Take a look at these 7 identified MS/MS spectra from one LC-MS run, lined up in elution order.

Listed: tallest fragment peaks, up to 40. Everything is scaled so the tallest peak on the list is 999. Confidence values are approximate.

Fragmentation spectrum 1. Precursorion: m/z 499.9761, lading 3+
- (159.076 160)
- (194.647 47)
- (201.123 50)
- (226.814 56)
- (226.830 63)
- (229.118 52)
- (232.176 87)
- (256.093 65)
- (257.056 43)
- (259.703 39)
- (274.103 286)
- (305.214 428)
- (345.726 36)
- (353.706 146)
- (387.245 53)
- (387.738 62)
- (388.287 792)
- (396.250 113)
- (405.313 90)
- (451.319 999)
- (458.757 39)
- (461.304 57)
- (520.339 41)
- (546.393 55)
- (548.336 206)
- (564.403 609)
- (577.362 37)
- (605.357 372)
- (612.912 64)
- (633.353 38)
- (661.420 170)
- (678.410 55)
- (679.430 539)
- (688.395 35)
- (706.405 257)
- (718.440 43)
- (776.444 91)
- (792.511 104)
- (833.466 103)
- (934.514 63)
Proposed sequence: TGDK[TMTpro]LDIK[TMTpro] [99%]
Mods: a TMTpro tag on K4 and a TMTpro tag on K8; Theoretical neutral mass: 1496.9059 Da; Precursor error: +0.4 ppm; Intensity explained: 74%; Neutral mass: 1496.906 Da; Residues the ladder does not order: T1-G2
Peak identities:
b2: 159.08
internal LD-28: 201.12
internal LD: 229.12
b3-18: 256.09
b3: 274.10
cleaved tag: 305.21
b4^2+: 353.71
y1: 451.32
b6-18^2+: 458.76
internal DK[TMTpro]-28: 520.34
y2-18: 546.39
internal DK[TMTpro]: 548.34
y2: 564.40
internal GDK[TMTpro]: 605.36
y5^2+: 612.91
y3-18: 661.42
a4: 678.41
y3: 679.43
b4-18: 688.40
b4: 706.41
internal GDK[TMTpro]L: 718.44
internal DK[TMTpro]LD: 776.44
y4: 792.51
b6: 934.51

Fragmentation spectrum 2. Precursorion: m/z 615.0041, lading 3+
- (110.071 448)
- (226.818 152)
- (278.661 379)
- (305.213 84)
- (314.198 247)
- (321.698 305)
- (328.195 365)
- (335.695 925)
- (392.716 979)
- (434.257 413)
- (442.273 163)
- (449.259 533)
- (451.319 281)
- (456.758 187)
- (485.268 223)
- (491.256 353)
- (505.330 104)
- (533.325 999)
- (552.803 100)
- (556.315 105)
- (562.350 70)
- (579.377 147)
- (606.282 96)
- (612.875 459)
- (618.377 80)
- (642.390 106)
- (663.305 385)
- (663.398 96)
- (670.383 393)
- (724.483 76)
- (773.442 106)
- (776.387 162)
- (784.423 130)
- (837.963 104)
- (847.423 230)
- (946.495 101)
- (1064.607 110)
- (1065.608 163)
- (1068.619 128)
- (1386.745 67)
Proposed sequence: [TMTpro]-HNVELVAIGN[Deamidated]GTASR [99%]
Mods: a TMTpro tag on the N-terminus and deamidation on N10; Theoretical neutral mass: 1841.9920 Da; Precursor error: -0.8 ppm; Intensity explained: 43%; Neutral mass: 1841.990 Da; Residues the ladder does not order: G11-R15
Peak identities:
H immonium: 110.07
b2^2+: 278.66
cleaved tag: 305.21
b3^2+: 328.20
b4^2+: 392.72
b1: 442.27
b5^2+: 449.26
y5: 491.26
b2: 556.32
y6: 606.28
y7: 663.31
y8: 776.39
b4: 784.42
y9: 847.42
y10: 946.50

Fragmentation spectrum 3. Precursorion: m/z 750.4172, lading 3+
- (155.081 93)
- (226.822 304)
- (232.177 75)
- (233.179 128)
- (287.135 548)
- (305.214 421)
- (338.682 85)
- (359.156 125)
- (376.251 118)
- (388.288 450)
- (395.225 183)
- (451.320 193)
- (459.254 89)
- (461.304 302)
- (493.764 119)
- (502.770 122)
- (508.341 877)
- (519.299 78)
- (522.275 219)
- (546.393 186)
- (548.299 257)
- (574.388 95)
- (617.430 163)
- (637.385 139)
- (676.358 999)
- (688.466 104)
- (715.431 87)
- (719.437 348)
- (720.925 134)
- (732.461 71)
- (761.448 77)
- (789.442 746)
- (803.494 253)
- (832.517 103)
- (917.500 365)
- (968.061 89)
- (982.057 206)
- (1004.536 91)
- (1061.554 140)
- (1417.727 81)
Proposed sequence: [TMTpro]-AGDQIQSGVDAAIK[TMTpro]PGN [99%]
Mods: a TMTpro tag on the N-terminus and a TMTpro tag on K14; Theoretical neutral mass: 2248.2309 Da; Precursor error: -0.5 ppm; Intensity explained: 56%; Neutral mass: 2248.230 Da; Residues the ladder does not order: G2-D3, V9-A12, P15-N17
Peak identities:
internal PG: 155.08
y3: 287.14
cleaved tag: 305.21
internal SGVD: 359.16
b1: 376.25
internal IK[TMTpro]: 546.39
b3: 548.30
internal AIK[TMTpro]: 617.43
b4: 676.36
internal AAIK[TMTpro]: 688.47
y4: 719.44
a5: 761.45
b5: 789.44
y5: 832.52
b6: 917.50
b14^2+: 982.06
b7: 1004.54
b8: 1061.55
b12: 1417.73

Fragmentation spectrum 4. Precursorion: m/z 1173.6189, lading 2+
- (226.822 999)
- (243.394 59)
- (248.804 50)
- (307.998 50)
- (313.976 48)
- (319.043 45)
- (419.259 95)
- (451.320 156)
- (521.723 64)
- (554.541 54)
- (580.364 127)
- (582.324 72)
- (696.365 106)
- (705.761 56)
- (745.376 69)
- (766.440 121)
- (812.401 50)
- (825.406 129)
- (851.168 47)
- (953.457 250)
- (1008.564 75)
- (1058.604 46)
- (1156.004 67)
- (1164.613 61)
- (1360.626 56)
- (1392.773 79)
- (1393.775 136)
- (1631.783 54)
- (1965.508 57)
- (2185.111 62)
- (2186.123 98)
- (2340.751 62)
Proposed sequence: [TMTpro]-NYNEQPTSVELWEK[TMTpro] picked at isotope +1 [99%]
Mods: a TMTpro tag on the N-terminus and a TMTpro tag on K14; Theoretical neutral mass: 2344.2196 Da; Intensity explained: 40%; Neutral mass: 2345.223 Da (M+1 peak); Residues the ladder does not order: P6-V9, E10-L11
Peak identities:
b1: 419.26
y1: 451.32
y2: 580.36
b2: 582.32
b3: 696.37
y3: 766.44
b4: 825.41
b5: 953.46
y5: 1008.56
parent-17^2+: 1164.61
y9: 1392.77
y9 13C: 1393.78

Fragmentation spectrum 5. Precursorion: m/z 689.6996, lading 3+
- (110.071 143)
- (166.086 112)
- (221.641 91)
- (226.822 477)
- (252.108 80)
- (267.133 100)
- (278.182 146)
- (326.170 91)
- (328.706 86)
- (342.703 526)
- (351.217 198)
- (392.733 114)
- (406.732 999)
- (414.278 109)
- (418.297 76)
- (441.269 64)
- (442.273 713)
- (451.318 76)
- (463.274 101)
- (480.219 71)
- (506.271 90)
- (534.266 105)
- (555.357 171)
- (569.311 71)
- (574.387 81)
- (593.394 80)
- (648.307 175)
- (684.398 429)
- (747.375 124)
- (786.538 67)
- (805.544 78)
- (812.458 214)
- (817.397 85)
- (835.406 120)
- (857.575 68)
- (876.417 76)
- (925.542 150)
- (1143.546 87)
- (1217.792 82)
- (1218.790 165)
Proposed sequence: [TMTpro]-HLEQLPDLAHNVETF [99%]
Mods: a TMTpro tag on the N-terminus; Theoretical neutral mass: 2066.0757 Da; Precursor error: +0.6 ppm; Intensity explained: 67%; Neutral mass: 2066.077 Da; Residues the ladder does not order: P6-D7, L8-E13
Peak identities:
H immonium: 110.07
y1: 166.09
b1^2+: 221.64
internal HN: 252.11
y2: 267.13
b2^2+: 278.18
internal LPD: 326.17
b3^2+: 342.70
b4^2+: 406.73
a1: 414.28
b1: 442.27
b5^2+: 463.27
internal HNVE: 480.22
internal PDLAH: 534.27
b2: 555.36
b7^2+: 569.31
internal PDLAHN: 648.31
b3: 684.40
b4: 812.46
b5: 925.54

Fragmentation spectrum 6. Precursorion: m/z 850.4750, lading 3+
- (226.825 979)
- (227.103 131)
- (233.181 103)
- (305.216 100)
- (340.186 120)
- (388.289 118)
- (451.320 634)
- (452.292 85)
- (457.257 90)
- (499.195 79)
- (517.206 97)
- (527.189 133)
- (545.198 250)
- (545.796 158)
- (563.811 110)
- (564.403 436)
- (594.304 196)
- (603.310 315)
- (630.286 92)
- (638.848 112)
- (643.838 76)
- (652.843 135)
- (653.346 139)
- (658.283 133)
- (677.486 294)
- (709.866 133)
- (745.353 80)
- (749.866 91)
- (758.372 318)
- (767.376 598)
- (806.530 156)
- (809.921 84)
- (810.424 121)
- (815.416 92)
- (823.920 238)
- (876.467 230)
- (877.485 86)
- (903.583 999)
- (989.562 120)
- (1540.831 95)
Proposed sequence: EYDHIK[TMTpro]DVNDLPELLK[TMTpro] [99%]
Mods: a TMTpro tag on K6 and a TMTpro tag on K16; Theoretical neutral mass: 2548.4034 Da; Precursor error: -0.1 ppm; Intensity explained: 70%; Neutral mass: 2548.403 Da; Residues the ladder does not order: E1-H4
Peak identities:
internal PE: 227.10
cleaved tag: 305.22
internal LPE: 340.19
y1: 451.32
y5^2+: 452.29
a4: 517.21
b4-18: 527.19
b4: 545.20
b6^2+: 545.80
y2: 564.40
b7-18^2+: 594.30
b7^2+: 603.31
a5: 630.29
b8-18^2+: 643.84
b8^2+: 652.84
b8^2+ 13C: 653.35
b5: 658.28
y3: 677.49
b9^2+: 709.87
b10-18^2+: 758.37
b10^2+: 767.38
y4: 806.53
b11^2+: 823.92
y5: 903.58

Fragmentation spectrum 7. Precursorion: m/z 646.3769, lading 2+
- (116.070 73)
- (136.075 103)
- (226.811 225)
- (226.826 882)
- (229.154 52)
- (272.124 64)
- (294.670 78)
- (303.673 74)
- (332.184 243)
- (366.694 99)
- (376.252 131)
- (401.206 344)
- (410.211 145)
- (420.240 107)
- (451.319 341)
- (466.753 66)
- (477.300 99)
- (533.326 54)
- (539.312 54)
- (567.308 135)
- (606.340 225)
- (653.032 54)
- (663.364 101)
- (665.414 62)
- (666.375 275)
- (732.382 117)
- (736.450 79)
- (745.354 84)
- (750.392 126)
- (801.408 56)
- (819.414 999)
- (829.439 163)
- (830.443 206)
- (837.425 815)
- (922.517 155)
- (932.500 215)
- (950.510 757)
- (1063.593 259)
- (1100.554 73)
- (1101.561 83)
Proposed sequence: [TMTpro]-ATQ[Deamidated]GSSLLIP [99%]
Mods: a TMTpro tag on the N-terminus and deamidation on Q3; Theoretical neutral mass: 1290.7356 Da; Precursor error: +2.8 ppm; Intensity explained: 50%; Neutral mass: 1290.739 Da; Residues the ladder does not order: none
Peak identities:
y1: 116.07
y2: 229.15
b1: 376.25
b2: 477.30
b3: 606.34
b4: 663.36
b5-18: 732.38
b5: 750.39
b6-18: 819.41
b6: 837.43
a7: 922.52
b7-18: 932.50
b7: 950.51
b8: 1063.59

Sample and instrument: The digest was prepared with trypsin. The spectra were recorded on Orbitrap Fusion Lumos.